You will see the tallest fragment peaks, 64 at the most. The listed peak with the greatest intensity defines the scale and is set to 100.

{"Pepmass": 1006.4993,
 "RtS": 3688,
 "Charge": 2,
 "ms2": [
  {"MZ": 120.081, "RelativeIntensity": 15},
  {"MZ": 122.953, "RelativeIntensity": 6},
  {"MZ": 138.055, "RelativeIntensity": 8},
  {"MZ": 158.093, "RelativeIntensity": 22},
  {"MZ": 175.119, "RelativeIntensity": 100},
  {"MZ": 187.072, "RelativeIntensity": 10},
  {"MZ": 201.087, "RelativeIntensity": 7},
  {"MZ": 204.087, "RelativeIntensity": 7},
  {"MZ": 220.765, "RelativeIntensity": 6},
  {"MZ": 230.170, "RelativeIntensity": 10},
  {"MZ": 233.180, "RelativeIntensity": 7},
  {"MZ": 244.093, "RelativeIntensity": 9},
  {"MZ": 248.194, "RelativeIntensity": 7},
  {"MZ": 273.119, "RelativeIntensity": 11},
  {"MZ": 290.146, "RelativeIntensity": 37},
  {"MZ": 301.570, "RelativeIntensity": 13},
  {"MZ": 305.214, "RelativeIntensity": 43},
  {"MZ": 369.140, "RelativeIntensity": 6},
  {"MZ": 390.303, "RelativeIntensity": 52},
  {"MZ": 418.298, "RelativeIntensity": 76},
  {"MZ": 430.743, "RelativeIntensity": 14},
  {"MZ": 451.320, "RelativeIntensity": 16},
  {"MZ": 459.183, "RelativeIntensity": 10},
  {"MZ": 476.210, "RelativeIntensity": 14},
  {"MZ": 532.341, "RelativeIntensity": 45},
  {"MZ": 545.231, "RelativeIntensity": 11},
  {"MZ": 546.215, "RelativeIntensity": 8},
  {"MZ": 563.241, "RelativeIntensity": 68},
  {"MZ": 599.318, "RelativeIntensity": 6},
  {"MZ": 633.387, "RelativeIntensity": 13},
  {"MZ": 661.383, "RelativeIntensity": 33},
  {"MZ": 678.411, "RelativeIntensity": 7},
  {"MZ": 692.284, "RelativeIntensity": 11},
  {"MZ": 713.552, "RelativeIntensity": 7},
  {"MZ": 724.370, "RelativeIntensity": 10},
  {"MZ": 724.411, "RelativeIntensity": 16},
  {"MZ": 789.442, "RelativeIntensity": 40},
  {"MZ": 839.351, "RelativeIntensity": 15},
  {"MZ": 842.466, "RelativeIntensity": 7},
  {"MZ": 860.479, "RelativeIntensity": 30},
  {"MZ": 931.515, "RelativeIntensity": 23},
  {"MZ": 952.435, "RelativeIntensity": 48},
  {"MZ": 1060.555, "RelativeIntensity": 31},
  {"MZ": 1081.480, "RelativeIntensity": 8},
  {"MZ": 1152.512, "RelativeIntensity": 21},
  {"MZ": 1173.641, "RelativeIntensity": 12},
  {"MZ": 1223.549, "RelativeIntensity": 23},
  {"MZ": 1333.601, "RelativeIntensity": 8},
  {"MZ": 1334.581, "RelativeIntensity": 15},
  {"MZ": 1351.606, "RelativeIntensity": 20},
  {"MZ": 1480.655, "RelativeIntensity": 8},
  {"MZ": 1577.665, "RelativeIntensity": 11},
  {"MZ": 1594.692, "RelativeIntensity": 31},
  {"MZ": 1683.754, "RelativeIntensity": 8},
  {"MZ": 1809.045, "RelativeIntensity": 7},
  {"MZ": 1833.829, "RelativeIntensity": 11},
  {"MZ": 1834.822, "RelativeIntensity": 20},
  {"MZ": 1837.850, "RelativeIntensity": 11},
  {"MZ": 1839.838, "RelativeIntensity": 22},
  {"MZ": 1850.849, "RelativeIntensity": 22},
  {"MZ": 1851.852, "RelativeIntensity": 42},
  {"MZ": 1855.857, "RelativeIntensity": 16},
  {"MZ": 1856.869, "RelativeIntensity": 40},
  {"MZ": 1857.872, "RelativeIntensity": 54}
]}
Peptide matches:
1) [TMTpro]-LNEQAAELFESGEDR (confident)
PTMs: a TMTpro tag on the N-terminus
Monoisotopic mass: 2010.9819 Da
Backbone bonds with an ion: 13 of 14
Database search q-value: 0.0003
Protein match: Ubiquitin carboxyl-terminal hydrolase 25 (Usp25, A0A8I5ZPF8)
Protein positions: 1005-1019
Residues the ladder does not order: G12-E13
Matched peaks: {"immonium F": 120.08, "y1-NH3": 158.09, "y1": 175.12, "GE internal": 187.07, "AE internal": 201.09, "NE internal": 244.09, "y2-NH3": 273.12, "y2": 290.15, "whole tag": 305.21, "a1": 390.30, "b1": 418.30, "y4-NH3": 459.18, "y4": 476.21, "b2": 532.34, "y5-H2O": 545.23, "y5-NH3": 546.22, "y5": 563.24, "a3": 633.39, "b3": 661.38, "y6": 692.28, "b4": 789.44, "y7": 839.35, "b5-H2O": 842.47, "b5": 860.48, "b6": 931.52, "y8": 952.44, "b7": 1060.56, "y9": 1081.48, "y10": 1152.51, "b8": 1173.64, "y11": 1223.55, "y12-H2O": 1333.60, "y12-NH3": 1334.58, "y12": 1351.61, "y13": 1480.66, "y14-NH3": 1577.67, "y14": 1594.69}

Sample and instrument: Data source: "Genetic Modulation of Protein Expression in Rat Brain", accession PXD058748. Sample organism: Rattus norvegicus. Experimental condition: material: whole brain. Proteins were cut into peptides with trypsin. Run on Orbitrap Fusion, fragmented with HCD.